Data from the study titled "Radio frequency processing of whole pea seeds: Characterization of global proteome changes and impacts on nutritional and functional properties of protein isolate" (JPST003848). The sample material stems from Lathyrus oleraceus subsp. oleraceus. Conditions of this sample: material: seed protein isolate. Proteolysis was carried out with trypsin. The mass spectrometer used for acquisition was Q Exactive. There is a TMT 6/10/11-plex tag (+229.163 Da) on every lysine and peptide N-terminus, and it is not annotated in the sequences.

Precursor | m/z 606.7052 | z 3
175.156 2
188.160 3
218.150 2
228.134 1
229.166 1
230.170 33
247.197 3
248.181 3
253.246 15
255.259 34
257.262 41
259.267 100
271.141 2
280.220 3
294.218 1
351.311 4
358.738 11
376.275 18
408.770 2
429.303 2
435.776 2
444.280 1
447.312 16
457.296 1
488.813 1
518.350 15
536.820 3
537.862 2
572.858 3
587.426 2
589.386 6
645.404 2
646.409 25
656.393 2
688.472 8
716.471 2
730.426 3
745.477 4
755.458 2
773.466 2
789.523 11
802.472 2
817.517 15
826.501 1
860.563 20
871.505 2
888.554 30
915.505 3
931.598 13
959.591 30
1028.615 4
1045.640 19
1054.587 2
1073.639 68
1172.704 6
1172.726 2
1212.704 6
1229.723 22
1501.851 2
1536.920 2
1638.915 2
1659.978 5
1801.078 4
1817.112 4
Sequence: KETAANVGAAAK
Certainty: very strong
Modifications: only the fixed ones; Molecular formula: C71[13C]12H143N18[15N]3O23; Calculated mass: 1817.0979 Da; Error: -2.3 ppm; Cleavages seen: 11 of 11; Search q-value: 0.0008; Precursor neutral mass: 1817.094 Da; Peptide ends: one end was not made by the enzyme; Order not fixed by the main ion series: none
Fragment annotation:
mz,ion
228.13,internal VGA
230.17,cleaved tag
271.14,internal NVG
294.22,b1 2+
358.74,b2 2+
376.28,y1
429.30,y2-H2O
435.78,b4-H2O 2+
447.31,y2
518.35,y3
587.43,b1
589.39,y4
646.41,y5
688.47,a2
716.47,b2
745.48,y6
789.52,a3
817.52,b3
860.56,a4
888.55,b4
931.60,a5
959.59,b5
1045.64,a6
1073.64,b6
1172.70,b7
1212.70,b8-NH3
1229.72,b8